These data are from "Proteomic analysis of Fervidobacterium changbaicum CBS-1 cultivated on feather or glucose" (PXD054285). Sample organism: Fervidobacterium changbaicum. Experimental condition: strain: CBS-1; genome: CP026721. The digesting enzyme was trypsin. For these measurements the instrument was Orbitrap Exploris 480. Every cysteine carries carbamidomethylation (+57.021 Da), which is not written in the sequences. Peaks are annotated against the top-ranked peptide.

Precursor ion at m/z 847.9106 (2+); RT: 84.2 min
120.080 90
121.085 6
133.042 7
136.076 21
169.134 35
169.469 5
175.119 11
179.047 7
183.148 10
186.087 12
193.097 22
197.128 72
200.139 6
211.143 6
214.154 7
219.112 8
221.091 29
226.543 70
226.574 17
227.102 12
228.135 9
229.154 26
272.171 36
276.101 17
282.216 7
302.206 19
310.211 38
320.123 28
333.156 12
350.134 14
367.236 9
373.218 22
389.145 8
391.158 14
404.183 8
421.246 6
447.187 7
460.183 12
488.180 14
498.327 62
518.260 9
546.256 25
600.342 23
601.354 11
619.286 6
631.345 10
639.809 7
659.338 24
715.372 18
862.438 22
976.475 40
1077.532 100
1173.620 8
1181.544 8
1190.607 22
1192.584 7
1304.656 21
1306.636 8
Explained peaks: y_1 +R = 175.12, y_2 +P = 272.17, y_3 +T = 373.22, y_5 +NL = 600.34, y_6 +D = 715.37, y_7 +F = 862.44, y_8 +N = 976.48, y_9 +T = 1077.53, y_10 +L = 1190.61, y_11 +N = 1304.66, b_3 +GDF = 320.12, b_4 +A = 391.16, b_5-17 = 488.18, internal-FAN = 333.16, F immonium = 120.08, F immonium 13C = 121.09
Possible peptides: {"GDFANLTNFDNLTPR": "99%"}
Mods: none | Formula: C74H111N21O25 | Precursor error: +0.4 ppm | Share of listed intensity explained: 40% | Backbone bonds with an ion: 11 of 14 | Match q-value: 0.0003 | Protein match: ATP-dependent protease ATPase subunit HslU (hslU, A0ABX5QTI0) | Measured neutral mass: 1693.807 Da | Order taken from the database: G1-F3, N11-L12